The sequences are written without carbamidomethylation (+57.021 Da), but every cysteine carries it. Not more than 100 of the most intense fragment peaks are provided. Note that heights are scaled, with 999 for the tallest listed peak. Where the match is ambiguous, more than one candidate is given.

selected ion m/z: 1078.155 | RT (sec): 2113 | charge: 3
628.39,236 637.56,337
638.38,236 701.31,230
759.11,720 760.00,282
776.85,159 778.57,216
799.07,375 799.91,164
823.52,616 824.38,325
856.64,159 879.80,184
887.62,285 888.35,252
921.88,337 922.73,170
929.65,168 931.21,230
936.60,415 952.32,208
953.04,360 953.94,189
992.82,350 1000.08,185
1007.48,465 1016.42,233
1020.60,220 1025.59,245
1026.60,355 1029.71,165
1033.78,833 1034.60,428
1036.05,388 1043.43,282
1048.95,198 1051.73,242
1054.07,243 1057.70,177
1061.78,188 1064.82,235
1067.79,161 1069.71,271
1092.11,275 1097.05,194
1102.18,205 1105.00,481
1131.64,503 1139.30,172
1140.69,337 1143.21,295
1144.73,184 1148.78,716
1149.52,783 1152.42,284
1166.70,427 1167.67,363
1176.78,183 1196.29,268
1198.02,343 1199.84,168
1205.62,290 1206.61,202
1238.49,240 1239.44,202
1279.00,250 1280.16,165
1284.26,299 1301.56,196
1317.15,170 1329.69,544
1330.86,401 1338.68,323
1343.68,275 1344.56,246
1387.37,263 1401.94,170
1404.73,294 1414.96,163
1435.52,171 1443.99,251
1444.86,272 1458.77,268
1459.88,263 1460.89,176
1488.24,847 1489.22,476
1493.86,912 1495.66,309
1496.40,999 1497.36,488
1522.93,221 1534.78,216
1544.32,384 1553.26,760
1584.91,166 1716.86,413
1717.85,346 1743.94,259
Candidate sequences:
  KEWLSNRDEDQDEEEYDDIFESLVTK: 99%
Molecular formula: C139H206N34O55
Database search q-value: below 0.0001
Annotated peaks: 637.56: b10^2, 759.11: b12^2, 823.52: y7, 824.38: y7 iso1, 936.60: y8, 992.82: y24^3, 1051.73: y9, 1166.70: y10, 1167.67: y10 iso1, 1205.62: b19^2, 1279.00: b20^2, 1329.69: y11, 1330.86: y11 iso1, 1338.68: y22^2, 1343.68: b21^2, 1387.37: b22^2, 1443.99: b23^2, 1458.77: y12, 1459.88: y12 iso1, 1488.24: y24^2, 1534.78: b25-H2O^2, 1716.86: y14, 1717.85: y14 iso1

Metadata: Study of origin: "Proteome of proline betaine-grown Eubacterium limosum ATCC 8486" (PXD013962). The sample derives from Eubacterium limosum. The sample: strain: ATCC 8486; material: cells; medium: defined medium with 50 mM proline betaine; treatment: growth substrate proline betaine. The proteins had been digested by trypsin. The instrument was Orbitrap Fusion. Fragment m/z values are accurate only to about 0.5.